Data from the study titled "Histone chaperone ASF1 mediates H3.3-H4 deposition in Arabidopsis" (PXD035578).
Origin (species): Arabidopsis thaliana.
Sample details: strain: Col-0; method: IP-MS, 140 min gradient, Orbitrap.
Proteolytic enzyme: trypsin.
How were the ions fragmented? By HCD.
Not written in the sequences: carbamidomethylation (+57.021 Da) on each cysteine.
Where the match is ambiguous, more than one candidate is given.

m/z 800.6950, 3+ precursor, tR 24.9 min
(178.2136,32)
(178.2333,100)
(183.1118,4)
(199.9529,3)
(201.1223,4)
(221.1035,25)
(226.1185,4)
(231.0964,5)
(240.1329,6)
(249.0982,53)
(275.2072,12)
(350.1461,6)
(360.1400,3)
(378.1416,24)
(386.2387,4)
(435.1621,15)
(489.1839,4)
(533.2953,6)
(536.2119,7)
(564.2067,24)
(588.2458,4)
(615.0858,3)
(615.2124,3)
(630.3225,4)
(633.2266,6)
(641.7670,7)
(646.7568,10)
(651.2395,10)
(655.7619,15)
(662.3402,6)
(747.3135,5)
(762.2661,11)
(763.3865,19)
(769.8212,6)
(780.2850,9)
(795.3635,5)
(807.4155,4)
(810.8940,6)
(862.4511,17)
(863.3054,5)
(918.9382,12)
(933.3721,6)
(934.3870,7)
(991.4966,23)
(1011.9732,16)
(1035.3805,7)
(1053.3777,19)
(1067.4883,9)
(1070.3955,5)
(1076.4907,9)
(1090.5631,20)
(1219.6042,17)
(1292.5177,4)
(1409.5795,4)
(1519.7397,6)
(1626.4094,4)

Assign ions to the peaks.
275.2072 [y2 +KK]; 533.2953 [y4 +EE]; 662.3402 [y5 +E]; 763.3865 [y6 +T]; 862.4511 [y7 +V]; 991.4966 [y8 +E]; 1090.5631 [y9 +V]; 1219.6042 [y10 +E]; 1519.7397 [y13 +GDK]; 810.8940 [y14++ +T]; 918.9382 [y16++ +SE]; 1011.9732 [y18++ +GE]; 1076.4907 [y19++ +E]; 249.0982 [b2 +(pyro)-QH]; 378.1416 [b3 +E]; 435.1621 [b4 +G]; 564.2067 [b5 +E]; 651.2395 [b6 +S]; 780.2850 [b7 +E]; 1053.3777 [b10 +TGD]; 655.7619 [b12++ +KE]; 1409.5795 [b13 +V]; 769.8212 [b14++ +E]; 934.3870 [b17++ +VTE]; 386.2387 [y3-H2O]; 1067.4883 [y19-H2O++]; 633.2266 [b6-H2O]; 762.2661 [b7-H2O]; 863.3054 [b8-H2O]; 1035.3805 [b10-H2O]; 1292.5177 [b12-H2O]; 646.7568 [b12-H2O++]; 221.1035 [a2]; 350.1461 [a3]; 536.2119 [a5]; 183.1118 [int VT-H2O]; 201.1223 [int VT]; 231.0964 [int ET]; 360.1400 [int TEE]; 489.1839 [int TEEE]

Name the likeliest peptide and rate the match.
* (pyro)-QHEGESETGDKEVEVTEEEKK (prob. 99%)

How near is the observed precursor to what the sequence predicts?
m/z (calc) = 800.6944; error = +0.8 ppm.

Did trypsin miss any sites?
2 (after K11 and K20).